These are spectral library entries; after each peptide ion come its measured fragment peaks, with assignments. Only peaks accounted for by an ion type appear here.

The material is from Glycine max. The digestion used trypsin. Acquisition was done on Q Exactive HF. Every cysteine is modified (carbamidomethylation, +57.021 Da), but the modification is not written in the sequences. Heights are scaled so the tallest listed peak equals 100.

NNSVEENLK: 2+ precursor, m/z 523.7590
84.045 25 immonium E-H2O
84.081 51 immonium K-NH3
86.097 91 immonium L/I
87.056 41 a1
102.055 23 immonium E
129.102 100 y1-H2O
130.086 25 y1-NH3
147.113 50 y1
212.066 28 b2-NH3
229.093 34 b2
260.198 6 y2
374.239 7 y3
503.280 7 y4
614.305 8 y5-H2O
632.325 32 y5
731.390 8 y6
818.418 7 y7
Certainty: 0.99

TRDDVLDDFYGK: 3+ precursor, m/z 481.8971
120.081 42 immonium F
129.102 17 y1-H2O
130.086 8 y1-NH3
136.076 19 immonium Y
147.113 12 y1
186.124 5 y2-H2O
187.109 2 y2-NH3
201.124 3 internal LD-CO
203.066 2 internal DD-CO
204.134 30 y2
229.118 4 internal LD
231.061 7 internal DD
235.108 5 internal DF-CO
235.604 1 b4-H2O(2+)
241.129 4 b2-NH3
244.610 3 b4(2+)
258.156 2 b2
263.103 3 internal DF
344.147 2 internal LDD
367.198 22 y3
373.184 3 b3
378.130 9 internal DDF
387.162 1 internal RDD
471.186 2 b4-NH3
488.210 100 b4
514.267 11 y4
559.283 4 a5
587.279 56 b5
629.292 9 y5
700.362 4 b6
726.305 2 y6-H2O
744.319 21 y6
815.388 1 b7
857.405 3 y7
930.408 3 b8
Certainty: 0.99

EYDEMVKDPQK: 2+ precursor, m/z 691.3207
101.071 13 immonium Q
102.056 22 a1
104.053 4 immonium M
129.102 37 y1-H2O
130.086 24 y1-NH3
136.076 76 immonium Y
147.112 26 y1
198.123 8 internal PQ-CO
226.118 42 internal PQ
233.093 9 internal EM-CO
244.129 4 internal KD
245.076 34 internal DE
258.144 12 y2-NH3
261.091 3 internal EM
265.118 59 a2
275.103 17 b2-H2O
275.172 8 y2
293.113 3 b2
343.199 4 internal VKD
354.214 3 y3-H2O
372.223 100 y3
376.116 10 internal DEM
390.129 21 b3-H2O
408.139 11 b3
487.251 17 y4
519.171 17 b4-H2O
615.344 18 y5
714.409 13 y6
845.446 10 y7
992.399 7 b8-H2O
1010.401 4 b8
1089.505 11 y9
Certainty: 0.99